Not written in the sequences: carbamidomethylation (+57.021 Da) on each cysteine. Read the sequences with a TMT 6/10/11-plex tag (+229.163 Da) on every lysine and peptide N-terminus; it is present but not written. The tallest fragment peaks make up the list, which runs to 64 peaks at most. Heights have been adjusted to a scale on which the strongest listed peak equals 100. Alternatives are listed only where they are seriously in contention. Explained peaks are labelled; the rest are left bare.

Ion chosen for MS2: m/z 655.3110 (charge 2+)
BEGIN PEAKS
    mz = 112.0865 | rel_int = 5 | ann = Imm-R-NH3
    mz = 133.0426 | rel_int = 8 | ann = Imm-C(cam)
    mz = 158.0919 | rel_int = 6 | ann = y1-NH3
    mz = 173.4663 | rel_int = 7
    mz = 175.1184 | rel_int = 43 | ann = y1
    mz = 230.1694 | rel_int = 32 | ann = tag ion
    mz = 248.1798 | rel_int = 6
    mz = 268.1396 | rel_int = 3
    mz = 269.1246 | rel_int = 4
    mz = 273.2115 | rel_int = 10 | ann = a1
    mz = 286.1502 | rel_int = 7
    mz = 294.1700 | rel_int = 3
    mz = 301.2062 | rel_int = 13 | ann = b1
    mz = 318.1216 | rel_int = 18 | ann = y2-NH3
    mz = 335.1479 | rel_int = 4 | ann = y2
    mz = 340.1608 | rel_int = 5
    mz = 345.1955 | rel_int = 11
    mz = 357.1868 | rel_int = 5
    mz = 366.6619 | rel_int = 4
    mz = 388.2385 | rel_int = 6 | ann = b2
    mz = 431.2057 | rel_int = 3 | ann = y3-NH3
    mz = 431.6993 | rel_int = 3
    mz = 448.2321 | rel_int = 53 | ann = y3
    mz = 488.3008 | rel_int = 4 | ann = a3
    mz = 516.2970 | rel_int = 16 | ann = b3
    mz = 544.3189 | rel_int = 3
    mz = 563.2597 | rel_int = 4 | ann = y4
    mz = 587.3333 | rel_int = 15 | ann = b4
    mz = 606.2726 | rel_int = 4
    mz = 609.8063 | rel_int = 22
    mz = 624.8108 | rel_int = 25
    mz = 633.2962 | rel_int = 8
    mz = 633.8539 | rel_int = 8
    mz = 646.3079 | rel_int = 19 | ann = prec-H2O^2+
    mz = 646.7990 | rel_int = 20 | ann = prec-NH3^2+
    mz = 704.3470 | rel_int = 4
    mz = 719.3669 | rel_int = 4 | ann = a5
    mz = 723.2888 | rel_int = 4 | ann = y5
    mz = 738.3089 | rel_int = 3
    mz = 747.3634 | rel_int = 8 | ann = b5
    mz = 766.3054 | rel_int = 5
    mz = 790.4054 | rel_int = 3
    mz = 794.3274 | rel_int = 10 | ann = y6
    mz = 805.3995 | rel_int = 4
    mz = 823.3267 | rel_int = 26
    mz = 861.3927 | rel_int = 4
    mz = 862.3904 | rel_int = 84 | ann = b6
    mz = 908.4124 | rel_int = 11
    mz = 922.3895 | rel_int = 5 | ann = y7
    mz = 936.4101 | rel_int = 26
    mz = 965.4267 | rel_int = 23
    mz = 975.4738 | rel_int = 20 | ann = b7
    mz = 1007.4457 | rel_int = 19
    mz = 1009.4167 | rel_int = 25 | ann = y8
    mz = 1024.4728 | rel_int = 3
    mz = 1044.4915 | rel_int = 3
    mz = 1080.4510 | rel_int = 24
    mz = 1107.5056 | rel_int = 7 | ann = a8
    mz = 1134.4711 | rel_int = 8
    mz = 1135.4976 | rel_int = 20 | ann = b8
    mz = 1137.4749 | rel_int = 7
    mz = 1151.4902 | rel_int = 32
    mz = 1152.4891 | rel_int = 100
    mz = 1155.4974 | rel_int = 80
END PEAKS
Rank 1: ASQACDLCR (99%)
PTMs: only the fixed ones; Theoretical neutral mass: 1308.6117 Da; Error: -3.3 ppm; Intensity explained: 48%; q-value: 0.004; Protein match: Zn(2)-C6 fungal-type domain-containing protein (CTHT_0050850, G0SD53); Position in protein: 215-223; Protein's organism: Chaetomium thermophilum; Residues the ladder does not order: none

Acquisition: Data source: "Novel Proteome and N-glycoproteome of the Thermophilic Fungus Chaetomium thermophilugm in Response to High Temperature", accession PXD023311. This sample is of Thermochaetoides thermophila origin. Recorded for this sample: strain: CGMCC 3.17990; material: mycelium; medium: CCM medium; time: 3 days growth; temperature: 30, 50 and 55 °C mixed in one TMT set; fraction: 12. Proteins were proteolysed with trypsin. Tandem mass spectra were obtained on Q Exactive Plus by means of HCD fragmentation.